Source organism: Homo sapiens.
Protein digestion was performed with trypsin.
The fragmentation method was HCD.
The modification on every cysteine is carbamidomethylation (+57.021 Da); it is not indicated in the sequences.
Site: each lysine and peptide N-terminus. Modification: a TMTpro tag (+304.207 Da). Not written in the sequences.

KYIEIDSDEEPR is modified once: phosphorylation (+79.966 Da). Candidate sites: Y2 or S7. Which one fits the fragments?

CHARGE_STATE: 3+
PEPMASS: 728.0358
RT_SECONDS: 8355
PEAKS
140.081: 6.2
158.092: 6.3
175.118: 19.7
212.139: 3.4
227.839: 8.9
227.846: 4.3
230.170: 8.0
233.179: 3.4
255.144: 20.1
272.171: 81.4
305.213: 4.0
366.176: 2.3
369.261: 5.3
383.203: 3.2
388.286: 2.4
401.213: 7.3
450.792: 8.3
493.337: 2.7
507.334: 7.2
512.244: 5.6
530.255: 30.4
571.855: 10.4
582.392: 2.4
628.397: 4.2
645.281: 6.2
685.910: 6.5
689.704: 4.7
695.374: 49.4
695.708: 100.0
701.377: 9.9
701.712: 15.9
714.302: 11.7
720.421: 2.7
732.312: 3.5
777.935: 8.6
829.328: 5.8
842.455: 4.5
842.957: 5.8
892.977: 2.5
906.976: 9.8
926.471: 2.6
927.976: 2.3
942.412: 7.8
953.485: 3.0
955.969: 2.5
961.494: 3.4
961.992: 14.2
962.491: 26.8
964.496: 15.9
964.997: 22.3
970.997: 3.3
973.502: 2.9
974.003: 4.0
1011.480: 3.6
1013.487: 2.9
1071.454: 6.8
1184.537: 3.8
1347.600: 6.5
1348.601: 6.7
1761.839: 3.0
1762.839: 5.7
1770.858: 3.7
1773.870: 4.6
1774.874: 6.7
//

Site: S7. Peptide: KYIEIDS(ph)DEEPR. Compatible with b(2)++ at 450.792, b(3)++ at 507.334 and b(4)++ at 571.855: S7. Not compatible: Y2.

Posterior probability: 99%
Assigned peaks:
175.118  y(1)
272.171  y(2)
401.213  y(3)
530.255  y(4)
645.281  y(5)
369.261  b(1)++
450.792  b(2)++
507.334  b(3)++
571.855  b(4)++
628.397  b(5)++
685.910  b(6)++
955.969  b(10)++
158.092  y(1)-NH3
255.144  y(2)-NH3
383.203  y(3)-H2O
512.244  y(4)-H2O
714.302  y(6)-H3PO4
829.328  y(7)-H3PO4
942.412  y(8)-H3PO4
1071.454  y(9)-H3PO4
1184.537  y(10)-H3PO4
1347.600  y(11)-H3PO4
720.421  b(7)-H3PO4++
777.935  b(8)-H3PO4++
842.455  b(9)-H3PO4++
906.976  b(10)-H3PO4++
695.374  precursor-H3PO4+++
305.213  whole tag
695.708  precursor-H3PO4+++ 13C
842.957  b(9)-H3PO4++ 13C
1348.601  y(11)-H3PO4 13C